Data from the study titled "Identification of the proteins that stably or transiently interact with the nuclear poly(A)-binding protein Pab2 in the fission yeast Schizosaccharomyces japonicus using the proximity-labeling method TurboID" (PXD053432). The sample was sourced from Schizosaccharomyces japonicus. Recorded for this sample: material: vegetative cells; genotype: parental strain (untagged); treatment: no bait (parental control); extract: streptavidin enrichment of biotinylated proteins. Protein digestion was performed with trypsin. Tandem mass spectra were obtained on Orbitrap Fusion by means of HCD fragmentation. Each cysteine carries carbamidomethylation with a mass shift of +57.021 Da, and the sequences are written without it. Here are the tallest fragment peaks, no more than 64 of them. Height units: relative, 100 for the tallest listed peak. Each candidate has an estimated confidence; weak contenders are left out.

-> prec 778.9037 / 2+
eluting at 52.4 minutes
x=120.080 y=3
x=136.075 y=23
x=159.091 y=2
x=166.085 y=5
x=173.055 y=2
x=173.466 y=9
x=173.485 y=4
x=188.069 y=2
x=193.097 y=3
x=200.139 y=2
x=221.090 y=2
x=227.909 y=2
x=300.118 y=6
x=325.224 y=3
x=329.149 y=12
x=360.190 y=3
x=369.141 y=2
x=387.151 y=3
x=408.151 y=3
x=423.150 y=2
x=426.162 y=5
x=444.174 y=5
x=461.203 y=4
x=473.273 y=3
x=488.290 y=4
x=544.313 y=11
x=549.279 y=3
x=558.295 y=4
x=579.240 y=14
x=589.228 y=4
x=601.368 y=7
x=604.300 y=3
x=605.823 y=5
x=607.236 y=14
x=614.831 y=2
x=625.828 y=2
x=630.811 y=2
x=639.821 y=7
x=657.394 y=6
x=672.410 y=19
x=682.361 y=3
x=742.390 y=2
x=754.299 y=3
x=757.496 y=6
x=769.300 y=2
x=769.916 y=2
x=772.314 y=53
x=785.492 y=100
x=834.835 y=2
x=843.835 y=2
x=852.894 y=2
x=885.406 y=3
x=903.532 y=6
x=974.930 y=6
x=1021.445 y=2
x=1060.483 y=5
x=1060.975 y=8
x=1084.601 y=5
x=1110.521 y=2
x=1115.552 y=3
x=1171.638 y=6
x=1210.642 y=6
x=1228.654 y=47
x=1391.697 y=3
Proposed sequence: KPVYLAIPSDSGYF (99%)
Elemental formula: C75H109N15O21
Monoisotopic mass: 1555.7922 Da
Precursor error: +0.4 ppm
Cleavages seen: 9 of 13
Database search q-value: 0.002
Measured neutral mass: 1555.793 Da
Order not shown by the fragments: K1-V3, P8-D10
Annotation: 120.080 -> imm F, 136.075 -> imm Y, 166.085 -> y1, 193.097 -> internal GY-CO, 221.090 -> internal GY, 300.118 -> internal PSD, 325.224 -> b3, 329.149 -> y2, 360.190 -> internal PVY, 387.151 -> internal PSDS, 423.150 -> internal DSGY, 444.174 -> internal PSDSG, 473.273 -> internal PVYL, 488.290 -> b4, 544.313 -> internal PVYLA, 601.368 -> b5, 605.823 -> b12-H2O^2+, 607.236 -> internal PSDSGY, 614.831 -> b12^2+, 657.394 -> internal PVYLAI, 672.410 -> b6, 754.299 -> y7-H2O, 757.496 -> a7, 772.314 -> y7, 785.492 -> b7, 885.406 -> y8, 1084.601 -> b10, 1171.638 -> b11, 1210.642 -> b12-H2O, 1228.654 -> b12, 1391.697 -> b13